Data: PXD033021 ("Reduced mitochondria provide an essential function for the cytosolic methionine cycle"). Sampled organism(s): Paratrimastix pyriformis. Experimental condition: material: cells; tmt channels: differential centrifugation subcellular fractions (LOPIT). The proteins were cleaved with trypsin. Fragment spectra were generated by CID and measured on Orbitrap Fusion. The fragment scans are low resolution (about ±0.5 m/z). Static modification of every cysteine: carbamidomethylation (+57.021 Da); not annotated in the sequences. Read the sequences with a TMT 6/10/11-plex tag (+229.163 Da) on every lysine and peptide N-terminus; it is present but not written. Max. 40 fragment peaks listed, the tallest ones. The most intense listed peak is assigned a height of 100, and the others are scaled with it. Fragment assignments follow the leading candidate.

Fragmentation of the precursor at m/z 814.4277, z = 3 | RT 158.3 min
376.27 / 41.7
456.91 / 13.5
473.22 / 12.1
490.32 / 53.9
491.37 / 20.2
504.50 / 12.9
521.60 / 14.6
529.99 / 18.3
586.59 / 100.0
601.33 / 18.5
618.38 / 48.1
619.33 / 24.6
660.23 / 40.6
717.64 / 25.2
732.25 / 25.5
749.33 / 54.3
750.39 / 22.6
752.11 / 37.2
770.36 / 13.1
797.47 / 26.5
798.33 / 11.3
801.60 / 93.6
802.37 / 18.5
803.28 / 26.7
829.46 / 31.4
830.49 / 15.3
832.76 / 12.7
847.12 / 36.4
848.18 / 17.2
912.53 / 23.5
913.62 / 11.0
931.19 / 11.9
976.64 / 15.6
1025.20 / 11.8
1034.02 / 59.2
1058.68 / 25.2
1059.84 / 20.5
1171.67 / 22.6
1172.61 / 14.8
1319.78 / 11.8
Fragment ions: y1 +K 376.27 | y3 +QN 618.38 | y4 +M 749.33 | b5 829.46 | b7 +TQ 1058.68 | b7^2+ 529.99 | b8 +I 1171.67 | b8^2+ 586.59 | b9^2+ +F 660.23 | b10^2+ +D 717.64 | b11^2+ +C 797.47 | b12^2+ +V 847.12 | y2-17 or b2-17 473.22 | y2 or b2 490.32 | b3-18 or y3-17 601.33 | b6-18 or b13^2+ 912.53 | y14^2+ or b14^2+ 976.64 | y4 M+1 750.39 | b7 M+1 1059.84 | b8 M+1 1172.61
Leading candidate: IM[+15.9949]EPITQIFDCVMQNK
ID confidence: 99%
Calculated monoisotopic mass: 2440.2570 Da; Error: +1.7 ppm; Matched intensity: 59%; Backbone bonds with an ion: 9 of 15; Precursor neutral mass: 2440.261 Da; Cleavage: one end was not made by the enzyme